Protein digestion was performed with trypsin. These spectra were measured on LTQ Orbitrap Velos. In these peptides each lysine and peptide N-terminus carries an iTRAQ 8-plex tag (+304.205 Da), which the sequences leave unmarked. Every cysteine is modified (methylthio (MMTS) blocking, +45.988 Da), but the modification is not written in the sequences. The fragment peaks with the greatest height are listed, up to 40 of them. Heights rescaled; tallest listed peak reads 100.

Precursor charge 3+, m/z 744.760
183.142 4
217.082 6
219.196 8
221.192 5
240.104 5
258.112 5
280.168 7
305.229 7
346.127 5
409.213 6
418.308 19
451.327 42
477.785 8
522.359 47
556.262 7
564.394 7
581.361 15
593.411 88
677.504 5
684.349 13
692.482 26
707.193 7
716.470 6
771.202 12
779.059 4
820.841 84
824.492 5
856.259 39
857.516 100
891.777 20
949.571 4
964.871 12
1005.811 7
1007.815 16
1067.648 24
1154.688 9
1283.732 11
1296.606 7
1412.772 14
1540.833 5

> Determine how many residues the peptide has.
14 residues long.

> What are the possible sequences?
IYYLPLSEEQVAAK
Estimated confidence: near certain, 99%

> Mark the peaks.
451.327 (y1); 522.359 (y2); 593.411 (y3); 692.482 (y4); 949.571 (y6); 418.308 (b1); 581.361 (b2); 857.516 (b4); 1067.648 (b6); 1154.688 (b7); 1283.732 (b8); 1412.772 (b9); 1540.833 (b10); 217.082 (internal-SE); 240.104 (internal-EQ-18); 258.112 (internal-EQ); 346.127 (internal-SEE); 556.262 (internal-PLSEE)